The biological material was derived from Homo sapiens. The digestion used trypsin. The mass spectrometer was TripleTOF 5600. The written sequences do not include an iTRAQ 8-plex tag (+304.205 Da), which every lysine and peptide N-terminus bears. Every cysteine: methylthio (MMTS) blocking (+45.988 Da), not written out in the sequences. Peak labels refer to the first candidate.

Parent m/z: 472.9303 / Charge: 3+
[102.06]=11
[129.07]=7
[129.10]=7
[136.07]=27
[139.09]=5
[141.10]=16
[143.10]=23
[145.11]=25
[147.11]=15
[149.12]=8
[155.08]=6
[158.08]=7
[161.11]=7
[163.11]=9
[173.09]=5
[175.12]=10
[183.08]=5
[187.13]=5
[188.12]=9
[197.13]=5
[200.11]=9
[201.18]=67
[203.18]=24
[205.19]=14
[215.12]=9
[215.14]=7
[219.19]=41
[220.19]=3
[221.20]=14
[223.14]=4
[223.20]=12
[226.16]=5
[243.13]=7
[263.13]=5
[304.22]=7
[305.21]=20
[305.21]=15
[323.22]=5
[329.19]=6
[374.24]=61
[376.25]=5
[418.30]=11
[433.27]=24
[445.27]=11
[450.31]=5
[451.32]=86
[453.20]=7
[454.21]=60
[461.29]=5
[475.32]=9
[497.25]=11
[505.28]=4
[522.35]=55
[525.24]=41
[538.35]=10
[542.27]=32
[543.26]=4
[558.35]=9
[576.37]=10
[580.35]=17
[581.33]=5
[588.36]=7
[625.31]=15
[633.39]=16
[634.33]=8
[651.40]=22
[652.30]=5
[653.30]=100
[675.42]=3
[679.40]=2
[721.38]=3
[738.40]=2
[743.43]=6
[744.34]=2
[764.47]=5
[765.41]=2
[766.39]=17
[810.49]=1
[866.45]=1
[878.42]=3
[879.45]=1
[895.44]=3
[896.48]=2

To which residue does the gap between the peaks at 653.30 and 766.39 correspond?
Difference 113.09, in line with leucine or isoleucine (L/I) (residue mass 113.08).

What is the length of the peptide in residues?
It has 7 residues.

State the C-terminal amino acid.
It is lysine (K).

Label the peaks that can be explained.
{"y1": 451.32, "y1++": 226.16, "y2": 522.35, "y3": 651.40, "y4": 764.47, "b1": 454.21, "b2": 525.24, "b3": 653.30, "b4": 766.39, "b5": 895.44, "y3-H2O": 633.39, "y4-NH3++": 374.24, "b5-NH3": 878.42, "a2": 497.25, "a3": 625.31, "imm E": 102.06, "cleaved tag": 305.21}

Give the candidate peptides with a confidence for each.
- CAQIEAK	confident, 99%

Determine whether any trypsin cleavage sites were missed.
Zero missed sites.